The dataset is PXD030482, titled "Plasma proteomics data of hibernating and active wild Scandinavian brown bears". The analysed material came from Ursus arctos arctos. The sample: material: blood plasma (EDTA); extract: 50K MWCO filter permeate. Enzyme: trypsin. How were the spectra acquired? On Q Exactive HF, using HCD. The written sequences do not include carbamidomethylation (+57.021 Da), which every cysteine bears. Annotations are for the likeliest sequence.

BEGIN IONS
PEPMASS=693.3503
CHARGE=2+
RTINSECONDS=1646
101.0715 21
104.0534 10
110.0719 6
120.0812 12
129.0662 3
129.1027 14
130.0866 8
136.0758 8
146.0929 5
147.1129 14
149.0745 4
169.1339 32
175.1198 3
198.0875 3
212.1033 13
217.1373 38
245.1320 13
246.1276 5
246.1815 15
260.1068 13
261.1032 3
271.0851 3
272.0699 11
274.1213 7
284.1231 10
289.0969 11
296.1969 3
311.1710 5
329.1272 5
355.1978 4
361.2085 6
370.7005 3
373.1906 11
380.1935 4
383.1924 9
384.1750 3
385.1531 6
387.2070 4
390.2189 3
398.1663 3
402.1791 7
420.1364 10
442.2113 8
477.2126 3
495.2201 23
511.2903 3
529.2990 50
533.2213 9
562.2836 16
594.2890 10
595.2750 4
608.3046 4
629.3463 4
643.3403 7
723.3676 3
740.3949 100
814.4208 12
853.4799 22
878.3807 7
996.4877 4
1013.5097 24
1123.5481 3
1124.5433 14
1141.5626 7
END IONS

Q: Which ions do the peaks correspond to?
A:
* 147.11 = y1
* 246.18 = y2
* 361.21 = y3
* 529.30 = y5
* 643.34 = y6
* 740.39 = y7
* 370.70 = y7^2
* 853.48 = y8
* 1013.51 = y9
* 1141.56 = y10
* 245.13 = b2
* 373.19 = b3
* 533.22 = b4
* 129.10 = y1-H2O
* 130.09 = y1-NH3
* 511.29 = y5-H2O
* 723.37 = y7-NH3
* 996.49 = y9-NH3
* 1123.55 = y10-H2O
* 1124.54 = y10-NH3
* 562.28 = y10-H2O^2
* 217.14 = a2
* 212.10 = int PN
* 246.13 = int CL-CO
* 260.11 = int MQ
* 261.10 = int QC-CO
* 274.12 = int CL
* 284.12 = int PAD
* 289.10 = int QC
* 380.19 = int PNPA
* 383.19 = int PADV
* 398.17 = int NPAD
* 402.18 = int QCL
* 420.14 = int MQC
* 495.22 = int PNPAD
* 594.29 = int PNPADV
* 101.07 = imm Q
* 104.05 = imm M

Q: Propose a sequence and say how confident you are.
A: IMQCLPNPADVK
Assignment confidence: firm, 99%

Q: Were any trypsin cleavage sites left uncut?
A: No, none.

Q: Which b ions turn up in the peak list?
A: b2, b3 and b4.

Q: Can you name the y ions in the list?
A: y1, y2, y3, y5, y6, y7, y8, y9 and y10.

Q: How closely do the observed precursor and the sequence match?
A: The theoretical value, m/z 693.3494, yields a relative error of +1.3 ppm.